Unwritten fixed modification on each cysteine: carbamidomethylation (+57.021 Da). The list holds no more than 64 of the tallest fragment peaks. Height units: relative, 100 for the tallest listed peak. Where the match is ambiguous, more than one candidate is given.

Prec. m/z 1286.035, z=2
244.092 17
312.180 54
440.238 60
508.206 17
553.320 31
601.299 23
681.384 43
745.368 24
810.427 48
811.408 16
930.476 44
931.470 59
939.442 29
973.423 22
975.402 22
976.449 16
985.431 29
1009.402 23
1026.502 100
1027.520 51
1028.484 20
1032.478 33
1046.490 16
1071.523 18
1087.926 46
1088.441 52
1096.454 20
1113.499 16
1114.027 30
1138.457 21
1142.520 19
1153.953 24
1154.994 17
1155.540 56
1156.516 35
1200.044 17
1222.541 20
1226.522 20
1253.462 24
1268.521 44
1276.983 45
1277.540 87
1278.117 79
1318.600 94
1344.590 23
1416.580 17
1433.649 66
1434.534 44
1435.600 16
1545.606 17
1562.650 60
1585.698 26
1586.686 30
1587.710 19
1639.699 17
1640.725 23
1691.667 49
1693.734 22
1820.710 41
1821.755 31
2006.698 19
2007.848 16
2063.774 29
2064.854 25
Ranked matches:
  YTDQGGEEEEDYESEEQLQHR (99%)
PTMs: none; Chemical formula: C105H151N29O47; Matched intensity: 37%; Cleavages seen: 14 of 20; Source protein: Ubiquinone biosynthesis protein COQ9, mitochondrial (COQ9, O75208); Organism: Homo sapiens
Fragment annotation:
244.092 17 internal GGE
312.180 54 y2
440.238 60 y3
508.206 17 b4
553.320 31 y4
601.299 23 ?
681.384 43 y5
745.368 24 ?
810.427 48 y6
811.408 16 ?
930.476 44 ?
931.470 59 ?
939.442 29 ?
973.423 22 ?
975.402 22 y15²⁺
976.449 16 ?
985.431 29 ?
1009.402 23 ?
1026.502 100 y8
1027.520 51 ?
1028.484 20 ?
1032.478 33 ?
1046.490 16 ?
1071.523 18 ?
1087.926 46 y18-NH3²⁺
1088.441 52 ?
1096.454 20 y18²⁺
1113.499 16 ?
1114.027 30 ?
1138.457 21 ?
1142.520 19 ?
1153.953 24 y19²⁺
1154.994 17 ?
1155.540 56 y9
1156.516 35 ?
1200.044 17 ?
1222.541 20 ?
1226.522 20 ?
1253.462 24 b11
1268.521 44 ?
1276.983 45 ?
1277.540 87 ?
1278.117 79 ?
1318.600 94 y10
1344.590 23 ?
1416.580 17 y11-NH3
1433.649 66 y11
1434.534 44 ?
1435.600 16 ?
1545.606 17 ?
1562.650 60 y12
1585.698 26 ?
1586.686 30 ?
1587.710 19 ?
1639.699 17 ?
1640.725 23 ?
1691.667 49 ?
1693.734 22 ?
1820.710 41 ?
1821.755 31 ?
2006.698 19 ?
2007.848 16 ?
2063.774 29 ?
2064.854 25 ?

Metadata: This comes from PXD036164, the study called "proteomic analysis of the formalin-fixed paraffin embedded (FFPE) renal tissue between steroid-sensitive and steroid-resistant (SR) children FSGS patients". The sample material stems from Homo sapiens. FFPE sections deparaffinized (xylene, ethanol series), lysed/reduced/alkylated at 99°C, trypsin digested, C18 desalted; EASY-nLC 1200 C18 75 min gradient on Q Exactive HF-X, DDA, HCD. Conditions of this sample: material: kidney biopsy, formalin-fixed paraffin-embedded; clinical group: focal segmental glomerulosclerosis (children). enzyme=trypsin. Ion dissociation was performed by HCD.